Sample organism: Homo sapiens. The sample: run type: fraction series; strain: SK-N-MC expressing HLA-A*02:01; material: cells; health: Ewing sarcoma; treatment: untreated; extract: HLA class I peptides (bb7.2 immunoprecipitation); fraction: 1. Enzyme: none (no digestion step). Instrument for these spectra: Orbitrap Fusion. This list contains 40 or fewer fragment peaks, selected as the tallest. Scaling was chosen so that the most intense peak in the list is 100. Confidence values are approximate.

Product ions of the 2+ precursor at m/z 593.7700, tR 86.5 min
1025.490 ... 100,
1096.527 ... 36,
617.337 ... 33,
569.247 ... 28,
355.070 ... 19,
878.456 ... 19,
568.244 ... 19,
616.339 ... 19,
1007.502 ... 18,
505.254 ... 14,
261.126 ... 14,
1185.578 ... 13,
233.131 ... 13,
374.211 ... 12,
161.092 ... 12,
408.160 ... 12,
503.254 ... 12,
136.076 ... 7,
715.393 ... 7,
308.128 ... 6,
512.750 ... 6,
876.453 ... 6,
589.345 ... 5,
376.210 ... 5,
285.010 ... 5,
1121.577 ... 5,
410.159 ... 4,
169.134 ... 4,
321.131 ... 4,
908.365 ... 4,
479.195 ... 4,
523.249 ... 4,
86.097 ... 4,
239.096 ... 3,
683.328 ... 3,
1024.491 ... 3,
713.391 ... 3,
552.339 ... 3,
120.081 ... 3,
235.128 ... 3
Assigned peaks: 908.365 [b9]; 86.097 [imm L/I]; 120.081 [imm F]
Best hit: ATDSSGELM(ox)FL - 0.60